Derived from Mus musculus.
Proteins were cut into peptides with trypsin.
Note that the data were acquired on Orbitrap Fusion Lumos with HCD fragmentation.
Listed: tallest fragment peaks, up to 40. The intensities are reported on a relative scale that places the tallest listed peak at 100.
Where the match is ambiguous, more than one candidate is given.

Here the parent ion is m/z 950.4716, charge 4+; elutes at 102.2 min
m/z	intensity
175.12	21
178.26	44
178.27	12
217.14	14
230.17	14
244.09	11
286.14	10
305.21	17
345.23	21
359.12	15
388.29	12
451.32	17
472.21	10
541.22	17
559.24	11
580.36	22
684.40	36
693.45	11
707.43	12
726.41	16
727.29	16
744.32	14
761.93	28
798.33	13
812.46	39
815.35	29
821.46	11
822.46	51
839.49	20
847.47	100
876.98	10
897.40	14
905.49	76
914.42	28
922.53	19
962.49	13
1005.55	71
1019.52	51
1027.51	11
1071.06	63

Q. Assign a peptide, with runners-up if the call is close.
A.
1. AEGSDVANAVLDGADC[Carbamidomethyl]IMLSGETAK[TMTpro]GDYPLEAVR	0.99

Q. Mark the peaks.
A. 175.12 y1, 244.09 internal DGA, 286.14 internal DVA, 305.21 intact tag, 345.23 y3, 359.12 internal DGAD, 541.22 b6-H2O, 559.24 b6, 684.40 y6, 726.41 y10++, 727.29 b8-NH3, 744.32 b8, 761.93 y11++, 798.33 b9-NH3, 812.46 y12++, 815.35 b9, 847.47 y7, 876.98 y13++, 897.40 b10-NH3, 905.49 y14++, 914.42 b10, 962.49 y8, 1005.55 y16++, 1019.52 y9, 1027.51 b11, 1071.06 y17++

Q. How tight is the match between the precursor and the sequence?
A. Theoretical m/z 950.4676; mass error +4.2 ppm.

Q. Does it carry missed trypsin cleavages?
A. Yes, 1: after K25.

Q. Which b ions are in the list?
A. b6, b8, b9, b10 and b11.

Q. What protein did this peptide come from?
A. Pyruvate kinase PKM (Pkm, P52480), residues 343 to 376.